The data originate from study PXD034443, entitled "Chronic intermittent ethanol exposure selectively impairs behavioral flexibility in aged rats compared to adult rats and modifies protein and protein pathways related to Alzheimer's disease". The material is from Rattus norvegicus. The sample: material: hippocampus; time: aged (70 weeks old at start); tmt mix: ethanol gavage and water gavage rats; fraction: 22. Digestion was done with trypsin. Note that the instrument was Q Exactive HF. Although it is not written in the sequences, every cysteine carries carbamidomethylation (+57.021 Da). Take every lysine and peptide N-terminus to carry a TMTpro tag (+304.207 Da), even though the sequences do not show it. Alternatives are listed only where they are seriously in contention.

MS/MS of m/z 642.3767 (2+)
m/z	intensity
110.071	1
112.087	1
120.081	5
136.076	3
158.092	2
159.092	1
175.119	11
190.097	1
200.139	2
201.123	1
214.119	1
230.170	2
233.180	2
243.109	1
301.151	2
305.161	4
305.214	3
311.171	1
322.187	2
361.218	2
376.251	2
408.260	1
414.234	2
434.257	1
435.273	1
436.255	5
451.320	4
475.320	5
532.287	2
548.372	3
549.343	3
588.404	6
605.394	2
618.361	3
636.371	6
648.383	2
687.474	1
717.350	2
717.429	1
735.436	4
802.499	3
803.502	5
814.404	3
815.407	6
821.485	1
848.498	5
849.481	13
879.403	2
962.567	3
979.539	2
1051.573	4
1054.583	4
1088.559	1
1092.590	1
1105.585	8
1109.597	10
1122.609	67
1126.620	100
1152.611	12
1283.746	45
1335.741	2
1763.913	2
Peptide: MISVNIFR
Chance of being right: 0.99
Monoisotopic mass: 1282.7392 Da
Precursor error: -0.3 ppm
Backbone bonds with an ion: 7 of 7
Source protein: Serine/threonine-protein phosphatase 2A 56 kDa regulatory subunit beta isoform (Ppp2r5b, Q80W83)
Residues: 132-139
Taxon: Rattus norvegicus
Measured neutral mass: 1282.739 Da
Residues whose order the peaks leave open: none
Assigned peaks:
- immonium R-17, 112.087
- immonium F, 120.081
- y1-17, 158.092
- y1, 175.119
- y2-17, 305.161
- whole tag, 305.214
- y2, 322.187
- a1, 408.260
- y3, 435.273
- b1, 436.255
- y4-17, 532.287
- b2, 549.343
- b3-18, 618.361
- b3, 636.371
- y5, 648.383
- b4-18, 717.429
- b4, 735.436
- a5, 821.485
- y7, 848.498
- b5, 849.481
- b6, 962.567
- precursor, 1283.746
Probable co-eluting peptide: AVLVDLEPGTM(ox)DSVR (3+), giving y3 361.218, b2 475.320, b3 588.404, b4 687.474, b5 802.499